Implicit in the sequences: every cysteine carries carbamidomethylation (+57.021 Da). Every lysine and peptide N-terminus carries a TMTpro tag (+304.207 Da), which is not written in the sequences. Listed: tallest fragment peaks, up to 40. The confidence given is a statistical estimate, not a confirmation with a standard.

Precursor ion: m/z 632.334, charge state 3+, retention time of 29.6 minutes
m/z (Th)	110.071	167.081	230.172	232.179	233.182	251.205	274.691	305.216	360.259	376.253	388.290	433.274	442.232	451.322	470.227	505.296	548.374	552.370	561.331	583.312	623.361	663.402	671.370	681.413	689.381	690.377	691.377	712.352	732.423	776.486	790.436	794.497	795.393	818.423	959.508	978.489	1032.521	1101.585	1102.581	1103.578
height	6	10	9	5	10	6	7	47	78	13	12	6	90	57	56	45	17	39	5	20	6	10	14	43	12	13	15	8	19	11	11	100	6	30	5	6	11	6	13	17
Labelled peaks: [(274.691, "y2(2+)"), (305.216, "tag ion"), (376.253, "b1"), (451.322, "y1"), (505.296, "b2"), (548.374, "y2"), (671.370, "b4-H2O"), (689.381, "b4"), (732.423, "y4"), (818.423, "b5"), (978.489, "y6"), (1032.521, "b7")]
Putative peptide: AEPSEVDMN(-nh3)SPK (prob. 40%) / other (prob. 60%)
Neutral mass: 1893.980 Da

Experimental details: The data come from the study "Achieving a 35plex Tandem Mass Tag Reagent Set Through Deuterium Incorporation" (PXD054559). Sample: Homo sapiens. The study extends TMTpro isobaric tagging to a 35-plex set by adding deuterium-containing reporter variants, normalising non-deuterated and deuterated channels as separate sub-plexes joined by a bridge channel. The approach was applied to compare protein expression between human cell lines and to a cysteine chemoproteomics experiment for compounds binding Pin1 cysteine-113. Proteins were proteolysed with trypsin. The method of fragmentation was HCD.